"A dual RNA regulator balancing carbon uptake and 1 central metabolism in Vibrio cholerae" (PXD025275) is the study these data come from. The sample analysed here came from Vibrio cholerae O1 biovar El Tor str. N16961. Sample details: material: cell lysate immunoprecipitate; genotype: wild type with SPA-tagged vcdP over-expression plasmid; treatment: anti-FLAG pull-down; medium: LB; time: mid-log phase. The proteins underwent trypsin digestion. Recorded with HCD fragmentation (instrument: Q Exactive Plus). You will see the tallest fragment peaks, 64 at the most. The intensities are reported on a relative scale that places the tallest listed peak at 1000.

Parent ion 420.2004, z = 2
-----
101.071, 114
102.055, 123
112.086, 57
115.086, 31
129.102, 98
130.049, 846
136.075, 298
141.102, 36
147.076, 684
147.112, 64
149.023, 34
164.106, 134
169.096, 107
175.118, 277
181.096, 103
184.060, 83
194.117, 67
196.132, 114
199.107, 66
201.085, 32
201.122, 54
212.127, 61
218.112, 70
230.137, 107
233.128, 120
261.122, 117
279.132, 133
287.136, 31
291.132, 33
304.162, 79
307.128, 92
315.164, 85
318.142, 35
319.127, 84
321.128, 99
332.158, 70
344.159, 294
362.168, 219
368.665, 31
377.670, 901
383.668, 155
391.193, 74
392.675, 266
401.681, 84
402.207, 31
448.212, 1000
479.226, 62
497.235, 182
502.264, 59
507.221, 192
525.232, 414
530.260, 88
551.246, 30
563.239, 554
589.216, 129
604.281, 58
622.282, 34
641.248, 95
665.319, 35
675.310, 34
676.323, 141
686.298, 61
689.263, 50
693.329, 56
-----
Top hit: YPTYPAQ, probability 99%
Mods: none; Precursor error: +0.2 ppm; Share of listed intensity explained: 42%; Backbone bonds with an ion: 6 of 6; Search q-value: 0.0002; Residues the ladder does not order: none
Interpreted peaks:
  101.071 immonium Q
  130.049 y1-NH3
  136.075 immonium Y
  147.076 y1
  201.085 y2-NH3
  218.112 y2
  233.128 a2
  261.122 b2
  315.164 y3
  332.158 internal-YPA
  344.159 b3-H2O
  362.168 b3
  497.235 a4
  507.221 b4-H2O
  525.232 b4
  530.260 internal-PTYPA
  604.281 b5-H2O
  622.282 b5
  675.310 b6-H2O
  676.323 y6
  693.329 b6